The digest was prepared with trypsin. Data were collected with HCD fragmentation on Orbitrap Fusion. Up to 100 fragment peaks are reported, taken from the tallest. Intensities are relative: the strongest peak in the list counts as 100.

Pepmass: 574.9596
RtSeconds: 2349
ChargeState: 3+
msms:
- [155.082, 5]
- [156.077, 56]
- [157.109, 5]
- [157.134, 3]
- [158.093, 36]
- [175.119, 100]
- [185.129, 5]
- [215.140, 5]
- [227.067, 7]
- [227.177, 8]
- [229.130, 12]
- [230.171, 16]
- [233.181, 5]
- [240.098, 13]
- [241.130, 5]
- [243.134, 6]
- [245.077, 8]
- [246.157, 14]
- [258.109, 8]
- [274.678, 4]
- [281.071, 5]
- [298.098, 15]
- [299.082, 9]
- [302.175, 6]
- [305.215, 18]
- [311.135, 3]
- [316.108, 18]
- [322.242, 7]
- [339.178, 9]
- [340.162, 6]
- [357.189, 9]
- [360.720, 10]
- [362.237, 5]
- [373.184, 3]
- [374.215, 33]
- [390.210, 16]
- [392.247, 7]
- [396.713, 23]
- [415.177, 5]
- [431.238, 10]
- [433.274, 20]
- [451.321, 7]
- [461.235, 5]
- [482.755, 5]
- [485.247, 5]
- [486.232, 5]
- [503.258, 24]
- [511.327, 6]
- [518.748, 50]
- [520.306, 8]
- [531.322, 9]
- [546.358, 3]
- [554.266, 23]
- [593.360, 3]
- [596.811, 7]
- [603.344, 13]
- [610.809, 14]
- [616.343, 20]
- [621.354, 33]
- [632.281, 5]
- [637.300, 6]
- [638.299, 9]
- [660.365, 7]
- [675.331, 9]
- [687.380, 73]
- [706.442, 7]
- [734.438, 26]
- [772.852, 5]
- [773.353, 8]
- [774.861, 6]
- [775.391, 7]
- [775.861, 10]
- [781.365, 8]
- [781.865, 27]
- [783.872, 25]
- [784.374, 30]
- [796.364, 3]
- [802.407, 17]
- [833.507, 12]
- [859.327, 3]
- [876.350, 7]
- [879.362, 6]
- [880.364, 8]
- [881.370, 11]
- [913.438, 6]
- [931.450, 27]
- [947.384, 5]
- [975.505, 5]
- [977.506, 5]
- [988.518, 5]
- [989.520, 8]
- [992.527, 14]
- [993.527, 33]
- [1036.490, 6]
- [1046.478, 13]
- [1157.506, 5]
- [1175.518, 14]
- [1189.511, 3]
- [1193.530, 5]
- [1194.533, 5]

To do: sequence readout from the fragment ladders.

Precursor at m/z 574.9596 and 3+, hence neutral mass 1721.857 Da.

y ladder (C-terminus first), start = water + proton (19.018):
y1 175.119: +156.101 = R
y2 246.157: +71.038 = A
y3 374.215: +128.058 = Q
y4 503.258: +129.043 = E
y5 616.343: +113.085 = L/I
y6 687.380: +71.037 = A
y7 802.407: +115.027 = D
y8 931.450: +129.043 = E
y9 1046.478: +115.028 = D
y10 1175.518: +129.040 = E
MH+ minus the last y ion: 547.35 = a gap, perhaps R + S, after taking off the terminal +304.21

The b ladder begins at 1.007 (a proton) and is read from the N-terminus:
b1 392.247: +391.240 = S with the terminal +304.21
b? 1036.490: +644.243 = a gap, left open

b 392.247 plus y 1175.518 differs from the neutral mass plus two protons by 156.11 = R

The matching peptide is [+304.2071]-SREDEDALEQAR; 1721.850 Da is its calculated mass. These steps cannot tell L from I.

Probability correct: 99%
Matched peaks: 157.109 (y1-H2O), 157.134 (int(AL-CO)), 158.093 (y1-NH3), 175.119 (y1), 185.129 (int(AL)), 215.140 (int(LE-CO)), 227.067 (int(ED-H2O)), 229.130 (y2-NH3), 240.098 (int(EQ-H2O)), 243.134 (int(LE)), 245.077 (int(ED)), 246.157 (y2), 258.109 (int(EQ)), 274.678 (b2²⁺), 305.215 (tag ion), 357.189 (y3-NH3), 374.215 (y3), 392.247 (b1), 396.713 (b4²⁺), 461.235 (b5²⁺), 485.247 (y4-H2O), 486.232 (y4-NH3), 503.258 (y4), 518.748 (b6²⁺), 531.322 (b2-NH3), 554.266 (b7²⁺), 610.809 (b8²⁺), 616.343 (y5), 660.365 (b3-NH3), 675.331 (b9²⁺), 687.380 (y6), 775.391 (b4-NH3), 802.407 (y7), 913.438 (y8-H2O), 931.450 (y8), 1036.490 (b6), 1046.478 (y9), 1157.506 (y10-H2O), 1175.518 (y10)